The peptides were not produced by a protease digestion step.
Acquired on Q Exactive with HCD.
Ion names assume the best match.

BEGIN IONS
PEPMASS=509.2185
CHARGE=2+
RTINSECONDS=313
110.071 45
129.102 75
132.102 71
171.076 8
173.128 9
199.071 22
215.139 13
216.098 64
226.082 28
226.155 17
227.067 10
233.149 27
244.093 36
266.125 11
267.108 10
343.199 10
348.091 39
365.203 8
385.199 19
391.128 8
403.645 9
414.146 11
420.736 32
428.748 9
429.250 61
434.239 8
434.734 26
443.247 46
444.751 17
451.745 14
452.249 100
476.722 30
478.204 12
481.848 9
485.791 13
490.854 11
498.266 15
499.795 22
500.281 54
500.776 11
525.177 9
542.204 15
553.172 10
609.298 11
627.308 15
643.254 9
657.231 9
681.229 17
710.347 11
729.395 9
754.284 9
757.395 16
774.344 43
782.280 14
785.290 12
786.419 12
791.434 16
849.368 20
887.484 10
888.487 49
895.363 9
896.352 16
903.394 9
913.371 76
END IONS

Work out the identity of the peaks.
132.102 y1, 233.149 y2, 498.266 y4, 627.308 y5, 774.344 y6, 903.394 y7, 244.093 b2, 391.128 b3, 657.231 b5, 785.290 b6, 215.139 y2-H2O, 343.199 y3-H2O, 609.298 y5-H2O, 710.347 y6-CH4SO, 226.082 b2-H2O, 227.067 b2-NH3, 216.098 a2, 414.146 internal-M(ox)EH, 542.204 internal-M(ox)EHQ, 110.071 imm. H

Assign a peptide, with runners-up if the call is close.
NEM(ox)EHQTL
Reliability: firm, 99%